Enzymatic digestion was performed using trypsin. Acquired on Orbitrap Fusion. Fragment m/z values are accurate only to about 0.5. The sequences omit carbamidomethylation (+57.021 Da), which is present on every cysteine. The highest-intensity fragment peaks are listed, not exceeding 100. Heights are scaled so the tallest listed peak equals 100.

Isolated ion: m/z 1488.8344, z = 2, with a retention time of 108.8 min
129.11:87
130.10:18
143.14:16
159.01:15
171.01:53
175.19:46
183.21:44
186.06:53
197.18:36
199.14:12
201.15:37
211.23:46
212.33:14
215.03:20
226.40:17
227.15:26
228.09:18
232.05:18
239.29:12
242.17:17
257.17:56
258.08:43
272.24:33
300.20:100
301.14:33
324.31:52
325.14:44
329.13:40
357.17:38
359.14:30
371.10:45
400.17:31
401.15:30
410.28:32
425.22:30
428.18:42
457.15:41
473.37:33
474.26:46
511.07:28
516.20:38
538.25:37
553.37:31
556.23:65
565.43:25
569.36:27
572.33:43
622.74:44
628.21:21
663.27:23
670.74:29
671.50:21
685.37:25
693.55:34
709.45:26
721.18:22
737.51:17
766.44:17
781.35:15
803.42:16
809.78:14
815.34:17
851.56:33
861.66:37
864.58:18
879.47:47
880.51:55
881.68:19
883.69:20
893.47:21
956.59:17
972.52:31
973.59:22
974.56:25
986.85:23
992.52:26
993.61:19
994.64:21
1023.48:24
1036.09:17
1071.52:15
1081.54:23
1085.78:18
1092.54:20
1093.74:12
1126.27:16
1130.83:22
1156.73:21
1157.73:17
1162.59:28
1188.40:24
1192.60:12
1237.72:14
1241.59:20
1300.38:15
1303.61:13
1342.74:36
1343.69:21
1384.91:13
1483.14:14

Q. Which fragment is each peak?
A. b3 (300.20); b6 (556.23); b2 (171.01); b9 (879.47); y1 (175.19); b4 (371.10); y5 (572.33); b5 (428.18); b6-H2O (538.25); y13 (1342.74); a3 (272.24); y4 (473.37); y9 (972.52); a5 (400.17); y3 (359.14); b12 or y22++ (1162.59); b10 (992.52); b10-H2O (974.56); y9 M+1 (973.59); y13 M+1 (1343.69); y11 (1156.73); b10 M+1 (993.61); y10 (1085.78); b8 (766.44); y11 M+1 (1157.73); a2 (143.14); y25++ (1303.61)

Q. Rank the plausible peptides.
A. VAEAGKPLLIVAEDVEGEALSTLVVNAIR, probability 99%

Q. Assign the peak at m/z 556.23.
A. The peak at m/z 556.23 is b6: the first 6 residues (VAEAGK), charge 1+.

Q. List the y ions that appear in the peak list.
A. y1, y3, y4, y5, y9, y10, y11, y13 and y25.

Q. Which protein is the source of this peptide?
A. Chaperonin GroEL 1 (groEL1, A0QSS4), residues 238 to 266.